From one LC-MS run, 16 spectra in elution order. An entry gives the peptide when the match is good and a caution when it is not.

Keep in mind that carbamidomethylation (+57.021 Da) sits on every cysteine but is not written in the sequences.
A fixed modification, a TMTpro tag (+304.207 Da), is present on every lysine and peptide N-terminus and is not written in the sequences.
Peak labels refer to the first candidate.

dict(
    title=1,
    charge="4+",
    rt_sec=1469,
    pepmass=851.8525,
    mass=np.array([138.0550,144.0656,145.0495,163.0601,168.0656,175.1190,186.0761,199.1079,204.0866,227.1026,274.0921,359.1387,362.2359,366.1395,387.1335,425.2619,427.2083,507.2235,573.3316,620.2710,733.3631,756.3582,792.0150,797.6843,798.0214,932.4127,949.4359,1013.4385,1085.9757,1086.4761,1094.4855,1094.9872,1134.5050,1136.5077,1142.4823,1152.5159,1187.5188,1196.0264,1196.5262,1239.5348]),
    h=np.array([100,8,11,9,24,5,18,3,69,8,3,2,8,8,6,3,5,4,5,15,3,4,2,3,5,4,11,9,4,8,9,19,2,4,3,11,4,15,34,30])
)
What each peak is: y1 +R = 175.1190, y3 +HL = 425.2619, y6 +GNC = 756.3582, y7++ +P = 427.2083, y8 +C = 1013.4385, y8++ = 507.2235, y9 +E = 1142.4823, y10 +P = 1239.5348, y10++ = 620.2710, b1 +G = 362.2359, b3 +PN = 573.3316, b4 +C = 733.3631, b6 +SE = 949.4359, b6-NH3 = 932.4127, ox HexNAc fragment = 138.0550, ox HexNAc fragment = 144.0656, ox HexNAc-2H2O = 168.0656, ox HexNAc-H2O = 186.0761, ox HexNAc = 204.0866, ox HexHexNAc = 366.1395, Y1+++ = 797.6843, Y0++ = 1094.4855, Y1++ = 1196.0264, internal EP-CO = 199.1079, internal EP = 227.1026, internal PEC = 387.1335, Y1+++ 13C = 798.0214, Y0++ 13C = 1094.9872, Y1++ 13C = 1196.5262
Ranked matches: {"GPN[Glycan:HexNAc2Hex5]CSEPECPGNCHLR": "90%"}
Calculated mass: 3403.3809 Da
Bonds covered: 10 of 15
Taxon: Homo sapiens
Order not fixed by the main ion series: P2-N3, S5-E6, G11-C13, H14-L15

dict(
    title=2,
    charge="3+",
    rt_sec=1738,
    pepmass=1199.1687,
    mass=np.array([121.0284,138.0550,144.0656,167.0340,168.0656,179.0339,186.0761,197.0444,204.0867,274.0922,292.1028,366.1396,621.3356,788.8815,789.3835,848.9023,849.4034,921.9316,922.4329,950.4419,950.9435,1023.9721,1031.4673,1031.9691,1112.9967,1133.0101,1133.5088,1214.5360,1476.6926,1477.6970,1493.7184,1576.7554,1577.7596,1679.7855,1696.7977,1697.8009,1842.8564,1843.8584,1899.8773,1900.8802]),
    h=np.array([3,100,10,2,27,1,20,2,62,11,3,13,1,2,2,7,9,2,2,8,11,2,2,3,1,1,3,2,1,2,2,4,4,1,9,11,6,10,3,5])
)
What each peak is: -
Ranked matches: no peptide assigned

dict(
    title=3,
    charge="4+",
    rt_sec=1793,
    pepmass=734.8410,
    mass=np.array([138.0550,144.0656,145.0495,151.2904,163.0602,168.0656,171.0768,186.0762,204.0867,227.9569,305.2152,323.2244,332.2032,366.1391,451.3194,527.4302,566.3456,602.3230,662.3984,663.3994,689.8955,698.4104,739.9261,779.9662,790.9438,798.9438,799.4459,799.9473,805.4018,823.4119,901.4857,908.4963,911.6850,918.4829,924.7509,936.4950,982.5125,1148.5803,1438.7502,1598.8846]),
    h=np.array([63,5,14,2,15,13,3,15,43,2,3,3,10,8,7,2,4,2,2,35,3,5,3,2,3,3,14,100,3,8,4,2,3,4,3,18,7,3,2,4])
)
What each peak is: y1 +K = 451.3194, y2 +D = 566.3456, y3 +P = 663.3994, y3++ = 332.2032, b3-H2O = 602.3230, ox HexNAc fragment = 138.0550, ox HexNAc fragment = 144.0656, ox HexNAc-2H2O = 168.0656, ox HexNAc-H2O = 186.0762, ox HexNAc = 204.0867, ox HexHexNAc = 366.1391, Y0++ = 698.4104, Y1++ = 799.9473, Y2++ = 901.4857, Y3++ = 982.5125, Y1 = 1598.8846, intact tag = 305.2152
Ranked matches: {"N[Glycan:HexNAc2Hex7]NSIPDK": "90%"}
Calculated mass: 2935.3300 Da
Bonds covered: 3 of 6
Taxon: Homo sapiens
Order not fixed by the main ion series: N1-I4

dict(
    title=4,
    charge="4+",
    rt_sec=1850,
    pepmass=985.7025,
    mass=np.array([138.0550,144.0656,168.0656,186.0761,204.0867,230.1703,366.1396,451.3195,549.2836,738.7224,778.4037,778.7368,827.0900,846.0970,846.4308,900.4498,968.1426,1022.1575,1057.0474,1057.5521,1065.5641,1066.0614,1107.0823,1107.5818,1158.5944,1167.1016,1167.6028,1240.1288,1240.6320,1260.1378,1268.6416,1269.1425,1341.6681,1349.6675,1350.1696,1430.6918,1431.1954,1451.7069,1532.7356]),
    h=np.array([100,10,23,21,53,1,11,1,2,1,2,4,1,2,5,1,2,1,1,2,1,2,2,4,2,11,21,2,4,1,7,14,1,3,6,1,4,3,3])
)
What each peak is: -
Ranked matches: unidentified

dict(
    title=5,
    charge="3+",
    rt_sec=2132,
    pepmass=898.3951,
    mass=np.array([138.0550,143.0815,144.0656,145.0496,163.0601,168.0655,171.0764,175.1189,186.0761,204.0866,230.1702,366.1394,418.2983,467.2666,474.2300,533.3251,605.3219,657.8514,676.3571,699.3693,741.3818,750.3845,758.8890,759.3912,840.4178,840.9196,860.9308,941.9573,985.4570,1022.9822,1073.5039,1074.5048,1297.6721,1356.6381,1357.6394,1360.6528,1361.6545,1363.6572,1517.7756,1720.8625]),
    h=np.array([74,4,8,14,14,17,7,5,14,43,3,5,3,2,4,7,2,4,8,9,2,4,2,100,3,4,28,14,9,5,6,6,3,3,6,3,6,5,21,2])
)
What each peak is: y1 +R = 175.1189, b1 +L = 418.2983, b2 +D = 533.3251, ox HexNAc fragment = 138.0550, ox HexNAc fragment = 144.0656, ox HexNAc-2H2O = 168.0655, ox HexNAc-H2O = 186.0761, ox HexNAc = 204.0866, ox HexHexNAc = 366.1394, Y0++ = 657.8514, Y1++ = 759.3912, Y2++ = 860.9308, Y3++ = 941.9573, Y4++ = 1022.9822, Y1 = 1517.7756, Y2 = 1720.8625
Ranked matches: {"LDGSTN[Glycan:HexNAc2Hex6]FTR": "90%"}
Calculated mass: 2692.1657 Da
Bonds covered: 3 of 8
Taxon: Homo sapiens
Order not fixed by the main ion series: G3-T8

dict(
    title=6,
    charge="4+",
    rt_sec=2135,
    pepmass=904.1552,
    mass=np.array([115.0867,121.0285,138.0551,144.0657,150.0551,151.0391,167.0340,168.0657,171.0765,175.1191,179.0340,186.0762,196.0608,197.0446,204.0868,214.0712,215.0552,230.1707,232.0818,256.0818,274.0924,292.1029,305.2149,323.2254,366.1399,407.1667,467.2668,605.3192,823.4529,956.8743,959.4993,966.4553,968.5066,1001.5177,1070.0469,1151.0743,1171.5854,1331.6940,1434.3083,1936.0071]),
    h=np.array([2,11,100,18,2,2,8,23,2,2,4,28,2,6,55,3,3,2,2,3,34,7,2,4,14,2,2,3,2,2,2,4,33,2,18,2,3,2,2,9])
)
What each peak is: -
Ranked matches: no reliable match

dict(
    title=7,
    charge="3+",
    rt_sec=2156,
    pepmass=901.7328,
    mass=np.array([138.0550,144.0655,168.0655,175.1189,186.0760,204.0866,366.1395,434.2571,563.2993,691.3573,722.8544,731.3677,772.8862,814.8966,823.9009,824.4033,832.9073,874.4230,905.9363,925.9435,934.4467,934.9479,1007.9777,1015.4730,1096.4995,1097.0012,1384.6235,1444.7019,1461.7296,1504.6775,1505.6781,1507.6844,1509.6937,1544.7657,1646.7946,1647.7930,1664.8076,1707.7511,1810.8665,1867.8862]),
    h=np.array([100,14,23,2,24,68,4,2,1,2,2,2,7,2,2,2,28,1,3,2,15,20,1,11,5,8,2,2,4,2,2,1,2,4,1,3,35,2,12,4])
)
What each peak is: y1 +R = 175.1189, b1 +E = 434.2571, b2 +E = 563.2993, b3 +Q = 691.3573, b5-H2O = 934.4467, ox HexNAc fragment = 138.0550, ox HexNAc fragment = 144.0655, ox HexNAc-2H2O = 168.0655, ox HexNAc-H2O = 186.0760, ox HexNAc = 204.0866, ox HexHexNAc = 366.1395, Y0++ = 731.3677, Y1++ = 832.9073, Y1+Fuc++ = 905.9363, Y3++ = 1015.4730, Y4++ = 1096.4995, Y0 = 1461.7296, Y1 = 1664.8076, Y1+Fuc = 1810.8665, Y2 = 1867.8862, Y4++ 13C = 1097.0012
Ranked matches: {"EEQFN[Glycan:HexNAc3Hex3Fuc1]STFR": "90%"}
Calculated mass: 2702.1765 Da
Bonds covered: 4 of 8
Taxon: Homo sapiens
Order not fixed by the main ion series: F4-F8

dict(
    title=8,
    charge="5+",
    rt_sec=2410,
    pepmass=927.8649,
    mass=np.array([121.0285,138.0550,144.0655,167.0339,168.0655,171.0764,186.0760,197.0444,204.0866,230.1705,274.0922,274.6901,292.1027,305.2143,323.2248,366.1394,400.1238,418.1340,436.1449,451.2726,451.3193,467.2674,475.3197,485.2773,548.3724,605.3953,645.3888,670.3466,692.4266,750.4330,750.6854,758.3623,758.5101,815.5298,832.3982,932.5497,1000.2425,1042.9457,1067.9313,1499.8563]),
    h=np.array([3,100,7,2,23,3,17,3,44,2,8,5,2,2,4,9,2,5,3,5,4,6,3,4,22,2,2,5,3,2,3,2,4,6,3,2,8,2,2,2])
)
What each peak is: -
Ranked matches: unassigned

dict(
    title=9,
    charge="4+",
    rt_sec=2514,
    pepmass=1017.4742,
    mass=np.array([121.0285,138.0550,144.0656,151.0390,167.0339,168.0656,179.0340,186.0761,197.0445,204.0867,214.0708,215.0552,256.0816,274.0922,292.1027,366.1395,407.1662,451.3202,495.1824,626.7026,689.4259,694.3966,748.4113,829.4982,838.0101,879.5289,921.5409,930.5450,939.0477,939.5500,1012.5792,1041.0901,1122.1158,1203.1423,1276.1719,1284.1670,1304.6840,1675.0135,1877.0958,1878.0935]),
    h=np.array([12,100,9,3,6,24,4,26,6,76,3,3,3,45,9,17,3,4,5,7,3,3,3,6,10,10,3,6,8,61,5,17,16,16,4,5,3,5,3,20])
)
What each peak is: y1 +K = 451.3202, y3 +TH = 689.4259, y6-H2O = 1012.5792, ox HexNAc fragment = 138.0550, ox HexNAc fragment = 144.0656, ox HexNAc-2H2O = 168.0656, ox HexNAc-H2O = 186.0761, ox HexNAc = 204.0867, ox NeuAc-H2O = 274.0922, ox NeuAc = 292.1027, ox HexHexNAc = 366.1395, Y1+++ = 626.7026, Y2+++ = 694.3966, Y3+++ = 748.4113, Y0++ = 838.0101, Y1++ = 939.5500, Y2++ = 1041.0901, Y3++ = 1122.1158, Y4++ = 1203.1423, Y5++ = 1284.1670, Y0 = 1675.0135, Y1 = 1878.0935
Ranked matches: {"QVIQN[Glycan:HexNAc5Hex4Fuc1NeuAc2]VTHK": "90%"}
Calculated mass: 4065.8643 Da
Bonds covered: 2 of 8
Taxon: Homo sapiens
Order not fixed by the main ion series: Q1-V6, T7-H8

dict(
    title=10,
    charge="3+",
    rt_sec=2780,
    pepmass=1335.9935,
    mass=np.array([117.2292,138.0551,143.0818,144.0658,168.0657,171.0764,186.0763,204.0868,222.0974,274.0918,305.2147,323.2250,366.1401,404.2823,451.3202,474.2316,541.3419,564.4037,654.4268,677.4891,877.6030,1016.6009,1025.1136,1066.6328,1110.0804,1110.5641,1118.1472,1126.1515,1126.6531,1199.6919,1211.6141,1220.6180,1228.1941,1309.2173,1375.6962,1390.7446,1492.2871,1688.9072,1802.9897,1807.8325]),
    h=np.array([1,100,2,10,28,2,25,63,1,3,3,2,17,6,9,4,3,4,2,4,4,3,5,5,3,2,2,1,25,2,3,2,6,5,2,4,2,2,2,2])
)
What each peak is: y1 +K = 451.3202, y2 +L = 564.4037, y3 +L = 677.4891, y5 +SI = 877.6030, b1 +V = 404.2823, b2 +H = 541.3419, b3 +I = 654.4268, ox HexNAc fragment = 138.0551, ox HexNAc fragment = 144.0658, ox HexNAc-2H2O = 168.0657, ox HexNAc-H2O = 186.0763, ox HexNAc = 204.0868, ox HexHexNAc = 366.1401, Y0++ = 1025.1136, Y1++ = 1126.6531, Y1+Fuc++ = 1199.6919, Y2++ = 1228.1941, Y3++ = 1309.2173, intact tag = 305.2147
Ranked matches: {"VHINTTSDSILLK carrying about 1956 Da of N-glycan of unsettled composition, taking the precursor as the M+1 isotope peak": "90%"}

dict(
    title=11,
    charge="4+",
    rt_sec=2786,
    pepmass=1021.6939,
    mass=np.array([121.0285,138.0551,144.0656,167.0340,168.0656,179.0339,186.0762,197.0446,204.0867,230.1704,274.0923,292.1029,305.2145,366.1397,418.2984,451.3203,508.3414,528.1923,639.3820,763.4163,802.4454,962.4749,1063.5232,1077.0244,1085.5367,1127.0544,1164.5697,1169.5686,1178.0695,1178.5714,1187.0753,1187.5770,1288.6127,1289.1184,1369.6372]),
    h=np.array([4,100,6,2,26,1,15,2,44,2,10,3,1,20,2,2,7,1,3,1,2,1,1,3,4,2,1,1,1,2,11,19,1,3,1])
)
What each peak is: y1 +K = 451.3203, y2 +G = 508.3414, y3 +M = 639.3820, y4 +Y = 802.4454, y5 +C = 962.4749, y6 +T = 1063.5232, y7 +T = 1164.5697, b1 +I = 418.2984, b4 +SEE = 763.4163, ox HexNAc fragment = 138.0551, ox HexNAc fragment = 144.0656, ox HexNAc-2H2O = 168.0656, ox HexNAc-H2O = 186.0762, ox HexNAc = 204.0867, ox NeuAc-H2O = 274.0923, ox NeuAc = 292.1029, ox HexHexNAc = 366.1397, ox Hex2HexNAc = 528.1923, Y0++ = 1085.5367, Y1++ = 1187.0753, Y2++ = 1288.6127, Y3++ = 1369.6372, intact tag = 305.2145, Y1++ 13C = 1187.5770, Y2++ 13C = 1289.1184
Ranked matches: {"ISEEN[Glycan:HexNAc4Hex5NeuAc1]ETTCYMGK": "90%"}
Calculated mass: 4082.7349 Da
Bonds covered: 9 of 12
Taxon: Homo sapiens
Order not fixed by the main ion series: S2-E4, N5-E6

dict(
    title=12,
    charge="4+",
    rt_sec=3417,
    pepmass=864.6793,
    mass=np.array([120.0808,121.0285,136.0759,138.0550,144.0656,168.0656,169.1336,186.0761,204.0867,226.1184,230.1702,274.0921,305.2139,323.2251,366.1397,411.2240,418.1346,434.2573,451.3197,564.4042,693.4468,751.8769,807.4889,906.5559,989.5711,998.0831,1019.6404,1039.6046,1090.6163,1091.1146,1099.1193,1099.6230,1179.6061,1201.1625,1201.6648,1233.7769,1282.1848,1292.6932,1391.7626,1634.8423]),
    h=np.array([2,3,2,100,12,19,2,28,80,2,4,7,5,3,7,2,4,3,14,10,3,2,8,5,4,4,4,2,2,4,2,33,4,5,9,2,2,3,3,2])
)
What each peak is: y1 +K = 451.3197, y2 +L = 564.4042, y3 +E = 693.4468, y4 +N = 807.4889, y5 +V = 906.5559, y6 +L = 1019.6404, y8 +TL = 1233.7769, b1 +E = 434.2573, ox HexNAc fragment = 138.0550, ox HexNAc fragment = 144.0656, ox HexNAc-2H2O = 168.0656, ox HexNAc-H2O = 186.0761, ox HexNAc = 204.0867, ox HexHexNAc = 366.1397, Y0++ = 998.0831, Y1++ = 1099.6230, Y2++ = 1201.1625, Y3++ = 1282.1848, intact tag = 305.2139, Y2++ 13C = 1201.6648
Ranked matches: {"EVN[Glycan:HexNAc4Hex4]DTLLVNELK": "90%"}
Calculated mass: 3454.6833 Da
Bonds covered: 8 of 11
Taxon: Homo sapiens
Order not fixed by the main ion series: V2-D4, T5-L6

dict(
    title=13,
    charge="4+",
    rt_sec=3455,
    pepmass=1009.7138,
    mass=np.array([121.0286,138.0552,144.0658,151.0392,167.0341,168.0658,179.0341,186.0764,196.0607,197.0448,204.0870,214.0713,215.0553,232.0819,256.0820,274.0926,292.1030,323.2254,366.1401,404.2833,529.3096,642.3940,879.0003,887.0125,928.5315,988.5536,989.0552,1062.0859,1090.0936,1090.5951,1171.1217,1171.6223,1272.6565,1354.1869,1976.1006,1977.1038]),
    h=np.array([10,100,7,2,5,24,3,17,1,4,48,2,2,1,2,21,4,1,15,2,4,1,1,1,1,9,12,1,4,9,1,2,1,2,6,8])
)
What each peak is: y5 = 529.3096, y6 +L = 642.3940, b1 +V = 404.2833, ox HexNAc fragment = 138.0552, ox HexNAc fragment = 144.0658, ox HexNAc-2H2O = 168.0658, ox HexNAc-H2O = 186.0764, ox HexNAc = 204.0870, ox NeuAc-H2O = 274.0926, ox NeuAc = 292.1030, ox HexHexNAc = 366.1401, Y0++ = 887.0125, Y1++ = 988.5536, Y2++ = 1090.0936, Y3++ = 1171.1217, Y1 = 1976.1006, Y1++ 13C = 989.0552, Y2++ 13C = 1090.5951, Y3++ 13C = 1171.6223, Y1 13C = 1977.1038
Ranked matches: {"VEAAQNLTLPGSLR carrying about 2263 Da of N-glycan of unsettled composition": "90%"}

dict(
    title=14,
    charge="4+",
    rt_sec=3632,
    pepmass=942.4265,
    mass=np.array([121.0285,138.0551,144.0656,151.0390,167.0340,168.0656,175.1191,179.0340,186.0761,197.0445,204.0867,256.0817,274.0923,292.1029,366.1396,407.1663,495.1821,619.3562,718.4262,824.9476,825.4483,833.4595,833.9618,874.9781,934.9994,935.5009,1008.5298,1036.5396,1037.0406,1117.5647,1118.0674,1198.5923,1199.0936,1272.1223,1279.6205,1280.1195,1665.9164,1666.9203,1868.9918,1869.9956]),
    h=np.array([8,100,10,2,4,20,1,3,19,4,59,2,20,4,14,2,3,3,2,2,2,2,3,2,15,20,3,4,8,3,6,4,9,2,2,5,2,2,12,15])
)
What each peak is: y1 +R = 175.1191, y5 = 619.3562, y6 +V = 718.4262, ox HexNAc fragment = 138.0551, ox HexNAc fragment = 144.0656, ox HexNAc-2H2O = 168.0656, ox HexNAc-H2O = 186.0761, ox HexNAc = 204.0867, ox NeuAc-H2O = 274.0923, ox NeuAc = 292.1029, ox HexHexNAc = 366.1396, Y0++ = 833.4595, Y1++ = 934.9994, Y2++ = 1036.5396, Y3++ = 1117.5647, Y4++ = 1198.5923, Y5++ = 1279.6205, Y0 = 1665.9164, Y1 = 1868.9918, Y0++ 13C = 833.9618, Y1++ 13C = 935.5009, Y2++ 13C = 1037.0406, Y3++ 13C = 1118.0674, Y4++ 13C = 1199.0936, Y5++ 13C = 1280.1195, Y0 13C = 1666.9203, Y1 13C = 1869.9956
Ranked matches: {"N[Glycan:HexNAc5Hex4Fuc1NeuAc1]ASEIEVPFVTR": "90%"}
Calculated mass: 3765.6673 Da
Bonds covered: 3 of 11
Taxon: Homo sapiens
Order not fixed by the main ion series: N1-E6, P8-T11

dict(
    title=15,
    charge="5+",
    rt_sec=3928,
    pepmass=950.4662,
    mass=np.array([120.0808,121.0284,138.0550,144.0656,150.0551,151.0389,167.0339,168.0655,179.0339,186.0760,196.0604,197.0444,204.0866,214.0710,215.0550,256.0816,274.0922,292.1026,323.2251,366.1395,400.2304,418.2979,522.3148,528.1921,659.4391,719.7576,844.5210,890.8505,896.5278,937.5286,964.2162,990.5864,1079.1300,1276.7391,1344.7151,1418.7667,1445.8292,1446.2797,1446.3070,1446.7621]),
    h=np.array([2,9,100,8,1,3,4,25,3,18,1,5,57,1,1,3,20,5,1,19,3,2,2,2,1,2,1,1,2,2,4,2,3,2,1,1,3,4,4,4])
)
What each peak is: -
Ranked matches: no confident match

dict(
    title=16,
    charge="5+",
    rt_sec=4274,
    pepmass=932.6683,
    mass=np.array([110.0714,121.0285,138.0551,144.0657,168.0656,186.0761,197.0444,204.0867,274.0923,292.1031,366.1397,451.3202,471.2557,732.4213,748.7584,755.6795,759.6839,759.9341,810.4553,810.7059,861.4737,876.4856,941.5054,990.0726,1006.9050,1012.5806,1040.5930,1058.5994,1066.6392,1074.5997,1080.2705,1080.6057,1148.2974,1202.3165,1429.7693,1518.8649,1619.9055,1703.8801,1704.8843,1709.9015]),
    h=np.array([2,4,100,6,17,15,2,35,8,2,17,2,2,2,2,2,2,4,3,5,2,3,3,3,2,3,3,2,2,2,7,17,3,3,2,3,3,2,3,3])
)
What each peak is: y1 +K = 451.3202, y6 = 1058.5994, b4 = 1066.6392, b10++ = 876.4856, y6-H2O = 1040.5930, b9-NH3 = 1619.9055, b9-NH3++ = 810.4553, ox HexNAc fragment = 138.0551, ox HexNAc fragment = 144.0657, ox HexNAc-2H2O = 168.0656, ox HexNAc-H2O = 186.0761, ox HexNAc = 204.0867, ox HexHexNAc = 366.1397, Y0++++ = 759.6839, Y0+++ = 1012.5806, Y1+++ = 1080.2705, immonium H = 110.0714, Y0++++ 13C = 759.9341, Y1+++ 13C = 1080.6057
Ranked matches: {"VDKDLQSLEDILHQVENK plus an N-glycan near 1623 Da; its composition is open, taking the precursor as the M+1 isotope peak": "90%"}

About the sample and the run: In terms of species, the sample is from Homo sapiens. The sample: material: aortic valve leaflet; extract: guanidine HCl extract, glycopeptide enriched (HILIC-Z); multiplexed groups: control valve, noncalcified and calcified regions of diseased valve, pooled reference. Digested with trypsin. Instrument: Orbitrap Ascend (fragmentation by HCD).